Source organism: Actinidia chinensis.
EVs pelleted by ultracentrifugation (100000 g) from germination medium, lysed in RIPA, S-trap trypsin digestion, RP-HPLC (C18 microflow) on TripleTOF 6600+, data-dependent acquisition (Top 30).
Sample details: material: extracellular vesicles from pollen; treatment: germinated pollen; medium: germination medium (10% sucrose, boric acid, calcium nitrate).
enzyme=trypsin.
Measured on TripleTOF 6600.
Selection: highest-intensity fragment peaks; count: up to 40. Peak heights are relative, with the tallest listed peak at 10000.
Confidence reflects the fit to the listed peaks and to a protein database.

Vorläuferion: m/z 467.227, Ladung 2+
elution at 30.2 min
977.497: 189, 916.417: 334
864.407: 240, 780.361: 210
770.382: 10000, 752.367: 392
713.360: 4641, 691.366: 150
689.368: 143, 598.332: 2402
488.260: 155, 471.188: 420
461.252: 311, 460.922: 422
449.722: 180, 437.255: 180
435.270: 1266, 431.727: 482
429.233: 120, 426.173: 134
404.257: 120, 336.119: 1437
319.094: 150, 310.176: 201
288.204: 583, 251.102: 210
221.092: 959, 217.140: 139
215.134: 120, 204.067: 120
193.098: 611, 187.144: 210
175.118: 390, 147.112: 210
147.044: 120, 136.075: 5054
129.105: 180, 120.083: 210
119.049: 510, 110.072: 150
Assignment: YGDYFLR - 99%
PTMs: none
Chemical formula: C45H60N10O12
Calculated mass: 932.4392 Da
Explained intensity: 82%
Backbone bonds with an ion: 6 of 6
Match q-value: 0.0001
Neutral mass: 932.439 Da
Order not fixed by the main ion series: none
Ions assigned: y1 at 175.118, y2 at 288.204, y3 at 435.270, y4 at 598.332, y5 at 713.360, y6 at 770.382, b2 at 221.092, b3 at 336.119, y6-H2O at 752.367, a2 at 193.098, imm F at 120.083, imm Y at 136.075